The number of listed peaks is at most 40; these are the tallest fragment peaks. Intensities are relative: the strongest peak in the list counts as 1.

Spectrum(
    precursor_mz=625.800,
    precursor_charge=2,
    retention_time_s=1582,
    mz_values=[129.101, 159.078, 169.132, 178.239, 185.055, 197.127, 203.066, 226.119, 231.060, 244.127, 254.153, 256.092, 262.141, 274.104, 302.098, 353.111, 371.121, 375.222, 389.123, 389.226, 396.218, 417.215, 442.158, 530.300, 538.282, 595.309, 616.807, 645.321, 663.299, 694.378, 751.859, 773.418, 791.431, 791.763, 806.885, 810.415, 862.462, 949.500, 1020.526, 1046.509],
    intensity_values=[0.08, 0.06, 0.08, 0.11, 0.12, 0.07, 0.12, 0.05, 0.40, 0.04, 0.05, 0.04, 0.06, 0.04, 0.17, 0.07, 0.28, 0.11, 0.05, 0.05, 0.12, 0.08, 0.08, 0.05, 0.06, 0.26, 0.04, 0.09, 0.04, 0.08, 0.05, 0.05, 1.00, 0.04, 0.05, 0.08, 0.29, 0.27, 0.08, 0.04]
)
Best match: DDASAPVGYLDK (confident, 99%)
Elemental formula: C54H83N13O21
Theoretical neutral mass: 1249.5826 Da
Explained intensity: 82%
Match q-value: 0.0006
Precursor neutral mass: 1249.585 Da
Specificity: one end was not made by the enzyme
Stretches of unproven order: D11-K12
Assigned peaks:
262.14 y(2)
375.22 y(3)
538.28 y(4)
595.31 y(5)
694.38 y(6)
791.43 y(7)
396.22 y(7)^2
862.46 y(8)
949.50 y(9)
1020.53 y(10)
231.06 b(2)
302.10 b(3)
389.12 b(4)
129.10 y(1)-H2O
244.13 y(2)-H2O
773.42 y(7)-H2O
371.12 b(4)-H2O
442.16 b(5)-H2O
203.07 a(2)
274.10 a(3)
169.13 int. PV-CO
197.13 int. PV
417.22 int. PVGY
530.30 int. PVGYL
645.32 int. PVGYLD

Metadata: The biological source of the sample is Pyropia haitanensis. Conditions of this sample: material: thalli; treatment: hydrated (control). Digested with trypsin. Spectra were recorded on Orbitrap Fusion Lumos using HCD fragmentation.